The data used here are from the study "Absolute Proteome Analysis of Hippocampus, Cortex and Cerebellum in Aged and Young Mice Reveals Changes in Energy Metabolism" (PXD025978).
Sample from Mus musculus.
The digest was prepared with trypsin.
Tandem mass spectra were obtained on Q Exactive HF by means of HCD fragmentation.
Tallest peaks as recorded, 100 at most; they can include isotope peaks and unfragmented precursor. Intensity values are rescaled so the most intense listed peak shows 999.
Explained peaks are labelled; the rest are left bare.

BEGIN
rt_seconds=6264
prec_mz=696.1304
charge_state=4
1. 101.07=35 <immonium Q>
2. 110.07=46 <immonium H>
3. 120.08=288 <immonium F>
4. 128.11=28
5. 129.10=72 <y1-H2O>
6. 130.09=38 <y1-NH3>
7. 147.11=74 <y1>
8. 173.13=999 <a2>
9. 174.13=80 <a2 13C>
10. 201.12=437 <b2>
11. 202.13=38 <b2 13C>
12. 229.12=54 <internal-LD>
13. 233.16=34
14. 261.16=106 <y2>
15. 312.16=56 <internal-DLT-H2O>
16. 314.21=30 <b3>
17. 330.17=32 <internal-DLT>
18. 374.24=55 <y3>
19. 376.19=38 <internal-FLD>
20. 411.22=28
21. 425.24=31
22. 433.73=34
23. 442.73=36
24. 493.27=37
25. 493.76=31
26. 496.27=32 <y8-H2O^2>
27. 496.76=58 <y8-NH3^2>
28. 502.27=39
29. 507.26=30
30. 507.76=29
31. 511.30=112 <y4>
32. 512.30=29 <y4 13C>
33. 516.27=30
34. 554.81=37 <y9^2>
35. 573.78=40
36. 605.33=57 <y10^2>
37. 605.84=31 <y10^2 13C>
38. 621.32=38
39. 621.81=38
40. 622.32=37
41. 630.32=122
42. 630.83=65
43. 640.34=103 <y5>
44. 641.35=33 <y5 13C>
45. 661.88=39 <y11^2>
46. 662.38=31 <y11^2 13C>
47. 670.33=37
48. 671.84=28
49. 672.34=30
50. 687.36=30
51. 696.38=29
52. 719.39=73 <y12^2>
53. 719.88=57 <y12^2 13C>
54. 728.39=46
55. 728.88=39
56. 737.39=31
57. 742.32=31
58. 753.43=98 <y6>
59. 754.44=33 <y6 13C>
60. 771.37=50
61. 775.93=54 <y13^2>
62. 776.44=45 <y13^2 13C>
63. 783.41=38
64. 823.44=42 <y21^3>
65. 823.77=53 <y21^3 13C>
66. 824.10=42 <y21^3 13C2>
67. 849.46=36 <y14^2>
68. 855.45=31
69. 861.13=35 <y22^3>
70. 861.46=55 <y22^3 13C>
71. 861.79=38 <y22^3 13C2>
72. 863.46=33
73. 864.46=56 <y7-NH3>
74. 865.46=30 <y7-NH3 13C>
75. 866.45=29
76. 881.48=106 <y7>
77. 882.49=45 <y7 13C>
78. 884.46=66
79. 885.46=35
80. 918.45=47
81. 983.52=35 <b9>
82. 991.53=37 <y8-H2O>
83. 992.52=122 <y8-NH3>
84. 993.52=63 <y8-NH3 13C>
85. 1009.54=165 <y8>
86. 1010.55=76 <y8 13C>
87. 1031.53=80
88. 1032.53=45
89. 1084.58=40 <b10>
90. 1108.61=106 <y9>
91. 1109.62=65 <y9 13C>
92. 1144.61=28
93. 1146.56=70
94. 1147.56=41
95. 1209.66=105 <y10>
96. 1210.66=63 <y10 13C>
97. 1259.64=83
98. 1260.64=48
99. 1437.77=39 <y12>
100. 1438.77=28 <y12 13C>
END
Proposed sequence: SLIGVRNENTFLDLTVQQIEHLNK
P(correct): 99%
Elemental formula: C122H201N35O39
Precursor mass error: +3.7 ppm
Bond coverage: 17 of 23
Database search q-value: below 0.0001
Source protein: UTP--glucose-1-phosphate uridylyltransferase (Ugp2, Q91ZJ5)
Protein positions: 128-151
Observed mass: 2780.492 Da
Residues whose order the peaks leave open: S1-L2, G4-N9